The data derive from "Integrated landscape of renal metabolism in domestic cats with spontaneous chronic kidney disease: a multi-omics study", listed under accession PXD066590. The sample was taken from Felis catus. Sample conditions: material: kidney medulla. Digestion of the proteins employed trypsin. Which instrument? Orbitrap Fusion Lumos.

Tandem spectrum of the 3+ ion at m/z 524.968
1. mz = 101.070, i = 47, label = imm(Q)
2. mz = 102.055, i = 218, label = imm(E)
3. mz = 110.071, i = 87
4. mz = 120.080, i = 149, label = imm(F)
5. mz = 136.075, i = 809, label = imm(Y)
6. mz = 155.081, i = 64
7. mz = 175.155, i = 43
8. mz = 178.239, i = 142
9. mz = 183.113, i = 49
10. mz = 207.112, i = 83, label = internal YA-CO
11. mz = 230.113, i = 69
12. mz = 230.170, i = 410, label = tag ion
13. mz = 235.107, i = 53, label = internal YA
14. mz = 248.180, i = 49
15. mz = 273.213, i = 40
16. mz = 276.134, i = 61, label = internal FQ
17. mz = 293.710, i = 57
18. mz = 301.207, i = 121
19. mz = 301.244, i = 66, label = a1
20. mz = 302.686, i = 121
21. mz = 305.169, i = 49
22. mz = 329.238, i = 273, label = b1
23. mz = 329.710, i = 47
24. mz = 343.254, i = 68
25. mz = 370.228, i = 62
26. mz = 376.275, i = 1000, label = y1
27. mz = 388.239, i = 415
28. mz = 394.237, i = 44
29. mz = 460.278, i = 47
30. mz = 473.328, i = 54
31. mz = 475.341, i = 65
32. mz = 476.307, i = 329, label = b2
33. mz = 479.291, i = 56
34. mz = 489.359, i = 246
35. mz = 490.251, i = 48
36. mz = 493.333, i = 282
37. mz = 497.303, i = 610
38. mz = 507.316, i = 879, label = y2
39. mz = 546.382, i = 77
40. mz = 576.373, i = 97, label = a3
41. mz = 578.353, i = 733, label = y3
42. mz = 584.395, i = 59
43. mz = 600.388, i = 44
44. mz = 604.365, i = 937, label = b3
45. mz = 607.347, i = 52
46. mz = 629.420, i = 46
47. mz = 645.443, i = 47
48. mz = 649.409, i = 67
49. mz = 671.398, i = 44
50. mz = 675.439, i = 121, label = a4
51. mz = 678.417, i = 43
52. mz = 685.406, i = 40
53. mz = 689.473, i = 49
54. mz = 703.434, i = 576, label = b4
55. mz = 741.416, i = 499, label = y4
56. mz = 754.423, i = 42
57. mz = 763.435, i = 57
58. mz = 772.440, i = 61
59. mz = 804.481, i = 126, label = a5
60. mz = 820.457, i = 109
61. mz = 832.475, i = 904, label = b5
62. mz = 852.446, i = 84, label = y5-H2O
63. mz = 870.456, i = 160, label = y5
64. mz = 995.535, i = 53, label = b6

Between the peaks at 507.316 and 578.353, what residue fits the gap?
Between the peaks lies a gap of 71.037, matching alanine (A), for which the residue mass is 71.037.

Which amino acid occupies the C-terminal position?
K (lysine).

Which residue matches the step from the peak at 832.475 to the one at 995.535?
Subtraction gives 163.060, which matches the residue mass of tyrosine (Y) (163.063).

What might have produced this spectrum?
{"[+229.1629]-VFQVEYAMK[+229.1629]": "99%"}

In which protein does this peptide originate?
Proteasome subunit alpha type (PSMA3, A0A337SD26), residues 21 to 29.